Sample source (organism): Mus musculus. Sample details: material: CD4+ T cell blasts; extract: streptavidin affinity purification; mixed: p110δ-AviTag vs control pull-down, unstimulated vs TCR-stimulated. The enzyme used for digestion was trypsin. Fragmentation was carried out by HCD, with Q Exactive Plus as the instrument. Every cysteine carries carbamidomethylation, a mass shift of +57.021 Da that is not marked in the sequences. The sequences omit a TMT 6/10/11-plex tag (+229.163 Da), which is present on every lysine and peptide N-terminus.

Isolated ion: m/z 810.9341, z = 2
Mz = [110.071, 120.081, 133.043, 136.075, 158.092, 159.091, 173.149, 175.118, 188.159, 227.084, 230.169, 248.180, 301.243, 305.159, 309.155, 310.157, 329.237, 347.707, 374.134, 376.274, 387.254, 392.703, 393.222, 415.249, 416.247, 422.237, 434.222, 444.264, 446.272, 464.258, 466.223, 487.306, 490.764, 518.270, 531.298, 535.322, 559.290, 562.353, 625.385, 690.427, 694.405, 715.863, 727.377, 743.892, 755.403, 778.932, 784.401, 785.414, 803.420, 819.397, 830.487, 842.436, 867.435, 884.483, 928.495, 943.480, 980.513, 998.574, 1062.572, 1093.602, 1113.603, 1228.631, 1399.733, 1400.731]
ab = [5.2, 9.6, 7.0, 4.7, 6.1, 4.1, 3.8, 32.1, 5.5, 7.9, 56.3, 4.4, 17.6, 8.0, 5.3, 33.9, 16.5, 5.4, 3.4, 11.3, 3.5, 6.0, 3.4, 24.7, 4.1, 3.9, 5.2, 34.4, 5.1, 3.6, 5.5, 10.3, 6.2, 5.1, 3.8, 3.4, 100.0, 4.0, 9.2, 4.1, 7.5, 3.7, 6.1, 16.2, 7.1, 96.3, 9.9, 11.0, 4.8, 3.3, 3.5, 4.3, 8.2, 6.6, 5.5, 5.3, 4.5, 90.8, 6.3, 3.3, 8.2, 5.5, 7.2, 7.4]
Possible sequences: {"VDDPAGM(ox)LLAAFR": 0.99}
Modifications: oxidation on M7 | Chemical formula: C69[13C]4H118N17[15N]O21S | Matched intensity: 65% | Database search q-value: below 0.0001 | Source protein: Tapasin (Tapbp, Q9R233) | Residues: 71-83 | Species: Mus musculus
Annotation:
175.12  y(1)
393.22  y(3)
464.26  y(4)
690.43  y(6)
1062.57  y(10)
329.24  b(1)
444.26  b(2)
559.29  b(3)
727.38  b(5)
784.40  b(6)
1228.63  b(10)
158.09  y(1)-17
305.16  y(2)-17
830.49  y(8)-64
998.57  y(10)-64
1113.60  y(11)-64
867.44  b(7)-64
1093.60  b(9)-64
301.24  a(1)
531.30  a(3)
778.93  precursor-64^2+
120.08  immonium F
230.17  cleaved tag